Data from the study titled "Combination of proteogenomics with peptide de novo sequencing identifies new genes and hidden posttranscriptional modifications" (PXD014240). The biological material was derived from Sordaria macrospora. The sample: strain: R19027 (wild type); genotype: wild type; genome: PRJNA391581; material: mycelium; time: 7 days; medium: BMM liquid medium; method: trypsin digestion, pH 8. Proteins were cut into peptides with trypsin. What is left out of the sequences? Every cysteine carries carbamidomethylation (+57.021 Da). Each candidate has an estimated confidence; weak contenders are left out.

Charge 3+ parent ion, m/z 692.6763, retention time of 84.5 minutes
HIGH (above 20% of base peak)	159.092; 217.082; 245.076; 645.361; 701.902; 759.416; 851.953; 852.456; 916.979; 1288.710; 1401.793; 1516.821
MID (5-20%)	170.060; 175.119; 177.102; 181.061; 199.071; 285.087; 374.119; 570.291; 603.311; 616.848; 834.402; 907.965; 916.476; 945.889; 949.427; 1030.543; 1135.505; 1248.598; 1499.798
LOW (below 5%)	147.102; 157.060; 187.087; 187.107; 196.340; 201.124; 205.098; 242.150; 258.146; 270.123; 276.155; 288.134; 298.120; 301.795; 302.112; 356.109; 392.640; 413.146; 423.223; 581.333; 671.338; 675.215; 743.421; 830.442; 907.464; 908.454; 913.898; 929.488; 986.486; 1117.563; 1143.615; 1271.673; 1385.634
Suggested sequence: DEEWDIGAITWTLTNRR
Est. probability: 0.90
Modifications: none; Molecular formula: C91H138N26O30; Theoretical neutral mass: 2075.0072 Da; Mass error: -0.1 ppm; Share of listed intensity explained: 56%; Cleavages seen: 6 of 16; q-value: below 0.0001; Protein's organism: Sordaria macrospora
Marked peaks:
159.092,immonium W
175.119,y1
217.082,a2
242.150,internal IGA
245.076,b2
270.123,internal TW-H2O
288.134,internal TW
356.109,b3-H2O
374.119,b3
743.421,y6-NH3
851.953,y14++
907.464,y15-H2O++
907.965,y15-NH3++
916.476,y15++
929.488,y7-NH3
1030.543,y8-NH3
1143.615,y9-NH3
1271.673,y11-NH3
1288.710,y11
1401.793,y12
1499.798,y13-NH3
1516.821,y13
Another precursor seems to contribute: WDDM[Oxidation]QHLWDYTFFEK [z=3] - y2 276.155, b2 302.112, y3 423.223, y4 570.291, y5 671.338, y6 834.402, y7 949.427, y8 1135.505, y9 1248.598